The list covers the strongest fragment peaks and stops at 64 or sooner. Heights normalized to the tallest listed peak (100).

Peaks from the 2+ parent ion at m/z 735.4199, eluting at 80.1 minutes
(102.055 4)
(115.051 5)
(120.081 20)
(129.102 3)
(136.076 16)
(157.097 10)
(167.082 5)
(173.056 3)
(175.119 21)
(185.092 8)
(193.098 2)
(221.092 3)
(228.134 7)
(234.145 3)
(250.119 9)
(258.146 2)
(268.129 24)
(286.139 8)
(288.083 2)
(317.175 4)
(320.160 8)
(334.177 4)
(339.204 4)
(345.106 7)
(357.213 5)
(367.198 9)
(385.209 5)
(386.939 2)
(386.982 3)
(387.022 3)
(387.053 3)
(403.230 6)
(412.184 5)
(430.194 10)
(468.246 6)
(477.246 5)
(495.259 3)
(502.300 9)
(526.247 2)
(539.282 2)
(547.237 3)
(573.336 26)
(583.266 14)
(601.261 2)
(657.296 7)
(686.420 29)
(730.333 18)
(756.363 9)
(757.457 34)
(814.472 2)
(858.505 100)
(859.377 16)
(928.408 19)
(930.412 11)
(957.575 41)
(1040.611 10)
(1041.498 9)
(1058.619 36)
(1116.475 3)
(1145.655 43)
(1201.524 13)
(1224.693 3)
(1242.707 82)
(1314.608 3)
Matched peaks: 115.051: b(1), 157.097: int. PS-CO, 167.082: int. PS-H2O, 175.119: y(1), 185.092: int. PS, 228.134: b(2), 268.129: int. PST-H2O, 286.139: int. PST, 357.213: int. TAIA, 385.209: int. PSTV, 403.230: y(3), 495.259: b(5)-H2O, 502.300: y(4), 573.336: y(5), 686.420: y(6), 757.457: y(7), 858.505: y(8), 957.575: y(9), 1040.611: y(10)-H2O, 1058.619: y(10), 1145.655: y(11), 1224.693: y(12)-H2O, 1242.707: y(12)
Rank 1: [Carbamyl]-ALPSTVTAIAVLDR
Estimated probability: 0.85
Molecular formula: C64H112N18O21
Bond coverage: 12 of 13
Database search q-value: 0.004
Observed mass: 1468.825 Da
Residues the ladder does not order: L12-D13

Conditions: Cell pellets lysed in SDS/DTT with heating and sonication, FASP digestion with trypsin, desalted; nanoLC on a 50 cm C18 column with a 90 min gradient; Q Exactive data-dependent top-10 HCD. Sample details: organism: Treponema phagedenis; material: cell pellet. Digestion: trypsin. Measured on Q Exactive.